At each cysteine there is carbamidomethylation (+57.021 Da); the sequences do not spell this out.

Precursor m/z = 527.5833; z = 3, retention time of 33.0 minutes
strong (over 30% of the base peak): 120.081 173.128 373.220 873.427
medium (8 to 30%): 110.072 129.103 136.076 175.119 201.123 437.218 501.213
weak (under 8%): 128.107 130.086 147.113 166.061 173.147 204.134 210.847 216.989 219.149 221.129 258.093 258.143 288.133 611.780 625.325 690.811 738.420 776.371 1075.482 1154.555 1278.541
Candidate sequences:
  SIGTFSDPCKDPTR, 99%
Modifications: only the fixed ones
Formula: C66H105N19O24S
Calculated monoisotopic mass: 1579.7301 Da
Intensity explained: 71%
Bonds covered: 8 of 13
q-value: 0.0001
Source protein: Corneodesmosin (CDSN, Q15517)
Position in protein: 34-47
Protein's organism: Homo sapiens
Measured neutral mass: 1579.728 Da
Fragment matches: 173.128 = a2+, 120.081 = imm. F, 373.220 = y3+, 873.427 = y7+, 175.119 = y1+, 437.218 = y7++, 201.123 = b2+, 501.213 = DPCK internal, 1075.482 = y9+, 690.811 = y12++, 776.371 = y6+, 258.093 = PC internal, 258.143 = b3+, 611.780 = y10++

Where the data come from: The sample was taken from Homo sapiens. Experimental condition: material: urine; method: Orbitrap Exploris 480, FAIMS 3 compensation voltages, 180 min gradient. Digestion protease: trypsin. The technique used to fragment the peptides was HCD.